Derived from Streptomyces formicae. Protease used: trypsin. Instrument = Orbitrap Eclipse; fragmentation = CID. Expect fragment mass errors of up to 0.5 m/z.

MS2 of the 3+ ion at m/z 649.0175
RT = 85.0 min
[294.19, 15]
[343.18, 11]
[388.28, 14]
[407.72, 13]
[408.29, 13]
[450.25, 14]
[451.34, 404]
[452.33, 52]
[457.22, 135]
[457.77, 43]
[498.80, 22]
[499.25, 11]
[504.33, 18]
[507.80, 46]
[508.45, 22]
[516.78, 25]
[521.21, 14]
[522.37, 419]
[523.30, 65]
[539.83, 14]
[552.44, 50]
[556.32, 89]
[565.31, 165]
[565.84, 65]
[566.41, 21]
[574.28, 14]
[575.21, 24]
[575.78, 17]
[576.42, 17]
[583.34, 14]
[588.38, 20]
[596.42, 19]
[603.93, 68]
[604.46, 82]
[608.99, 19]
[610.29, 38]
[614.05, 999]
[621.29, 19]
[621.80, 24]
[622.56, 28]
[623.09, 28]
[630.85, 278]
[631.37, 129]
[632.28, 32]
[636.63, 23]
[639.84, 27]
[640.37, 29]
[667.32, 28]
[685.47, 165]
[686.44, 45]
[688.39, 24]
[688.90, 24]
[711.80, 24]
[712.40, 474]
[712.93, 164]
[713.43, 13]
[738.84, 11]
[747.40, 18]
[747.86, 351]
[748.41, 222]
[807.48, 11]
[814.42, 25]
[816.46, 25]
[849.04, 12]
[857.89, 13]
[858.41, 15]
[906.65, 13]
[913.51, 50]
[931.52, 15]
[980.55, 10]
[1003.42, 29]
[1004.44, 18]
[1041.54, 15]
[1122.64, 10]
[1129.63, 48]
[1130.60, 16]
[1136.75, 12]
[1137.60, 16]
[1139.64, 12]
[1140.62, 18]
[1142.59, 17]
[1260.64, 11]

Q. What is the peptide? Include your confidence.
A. [TMTpro]-YAQFVTDMYAK[TMTpro] [99%]

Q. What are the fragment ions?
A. b9++ = 712.40 | y2 = 522.37 | y1 = 451.34 | b10++ = 747.86 | b8++ or y8-H2O++ = 630.85 | y3 = 685.47 | b7++ = 565.31 | b5++ or y5-H2O++ = 457.22 | b7-H2O++ = 556.32 | y2 isotope = 523.30 | y1 isotope = 452.33 | b5 = 913.51 | b7 = 1129.63 | y3 isotope = 686.44 | b3 = 667.32 | y8++ = 639.84 | y6++ = 516.78 | y4 = 816.46 | b4 = 814.42 | b8-H2O++ = 621.80 | b6-H2O++ = 498.80 | b7 isotope = 1130.60